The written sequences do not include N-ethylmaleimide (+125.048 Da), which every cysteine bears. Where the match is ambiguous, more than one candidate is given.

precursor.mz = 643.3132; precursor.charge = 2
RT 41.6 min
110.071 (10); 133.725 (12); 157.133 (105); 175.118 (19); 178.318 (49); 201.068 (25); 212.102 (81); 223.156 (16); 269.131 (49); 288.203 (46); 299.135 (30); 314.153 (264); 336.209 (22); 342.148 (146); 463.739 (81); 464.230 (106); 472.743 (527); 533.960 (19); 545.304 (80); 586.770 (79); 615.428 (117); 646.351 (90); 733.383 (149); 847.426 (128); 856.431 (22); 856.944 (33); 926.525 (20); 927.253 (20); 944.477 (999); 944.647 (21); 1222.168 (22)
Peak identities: 944.477 is y9; 472.743 is y9 2+; 314.153 is a2; 733.383 is y7; 342.148 is b2; 847.426 is y8; 464.230 is y9-NH3 2+; 646.351 is y6; 212.102 is PN internal; 463.739 is y9-H2O 2+; 545.304 is y5; 586.770 is y10 2+; 288.203 is y2; 299.135 is PNS internal; 175.118 is y1
Best match: LCPNSTGAELR (confidence 0.99)
Modified residues: only the fixed ones
Chemical formula: C53H88N16O19S
Monoisotopic mass: 1284.6132 Da
Explained intensity: 83%
Bond coverage: 8 of 10
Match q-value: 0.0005
Order taken from the database: G7-E9

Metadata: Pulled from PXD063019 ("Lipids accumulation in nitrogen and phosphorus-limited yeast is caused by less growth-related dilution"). Species in the dataset: Yarrowia lipolytica and Rhodotorula toruloides. Proteolysis was carried out with trypsin. Fragmentation was done with HCD.